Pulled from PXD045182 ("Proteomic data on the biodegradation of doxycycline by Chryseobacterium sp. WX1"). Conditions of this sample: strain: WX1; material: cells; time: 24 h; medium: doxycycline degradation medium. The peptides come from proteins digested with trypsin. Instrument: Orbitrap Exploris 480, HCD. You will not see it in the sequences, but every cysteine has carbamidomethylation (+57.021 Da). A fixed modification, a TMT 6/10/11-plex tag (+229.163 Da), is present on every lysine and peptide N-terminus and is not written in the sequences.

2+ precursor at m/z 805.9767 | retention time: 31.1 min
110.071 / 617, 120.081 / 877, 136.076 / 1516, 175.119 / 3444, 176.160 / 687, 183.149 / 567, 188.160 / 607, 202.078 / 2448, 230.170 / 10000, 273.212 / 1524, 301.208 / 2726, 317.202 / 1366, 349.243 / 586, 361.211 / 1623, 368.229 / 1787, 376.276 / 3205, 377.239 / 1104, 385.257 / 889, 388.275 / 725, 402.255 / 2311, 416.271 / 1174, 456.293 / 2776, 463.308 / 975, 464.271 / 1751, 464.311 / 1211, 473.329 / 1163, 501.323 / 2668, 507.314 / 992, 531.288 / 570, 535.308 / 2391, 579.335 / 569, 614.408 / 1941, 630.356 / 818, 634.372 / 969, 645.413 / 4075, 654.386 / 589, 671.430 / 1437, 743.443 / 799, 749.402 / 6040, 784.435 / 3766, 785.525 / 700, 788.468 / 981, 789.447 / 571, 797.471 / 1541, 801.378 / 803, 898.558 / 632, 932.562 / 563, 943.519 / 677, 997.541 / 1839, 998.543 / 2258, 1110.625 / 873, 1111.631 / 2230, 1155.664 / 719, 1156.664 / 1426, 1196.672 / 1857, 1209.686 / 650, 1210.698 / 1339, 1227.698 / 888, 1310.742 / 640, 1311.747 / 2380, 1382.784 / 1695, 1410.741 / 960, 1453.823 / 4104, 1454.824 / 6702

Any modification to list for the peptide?
Nope.

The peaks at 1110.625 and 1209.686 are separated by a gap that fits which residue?
They sit 99.061 apart, and that matches valine (V) (residue mass 99.068).

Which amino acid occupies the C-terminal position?
R, arginine.

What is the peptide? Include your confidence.
ATVIGLNQEAPLR
Probability: 0.99

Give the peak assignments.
{"230.170": "cleaved tag", "175.119": "y1", "456.293": "y4", "301.208": "b1", "501.323": "b3", "402.255": "b2", "998.543": "y9 M+1", "614.408": "b4", "997.541": "y9", "368.229": "y3-NH3", "273.212": "a1", "671.430": "b5", "473.329": "a3", "385.257": "y3", "1110.625": "y10", "1155.664": "b9", "1209.686": "y11", "1310.742": "y12", "898.558": "b7"}

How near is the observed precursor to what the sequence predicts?
The computed m/z is 805.9750; the error is therefore +2.1 ppm.

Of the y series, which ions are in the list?
y1, y3, y4, y9, y10, y11 and y12.

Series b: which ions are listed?
b1, b2, b3, b4, b5, b7 and b9.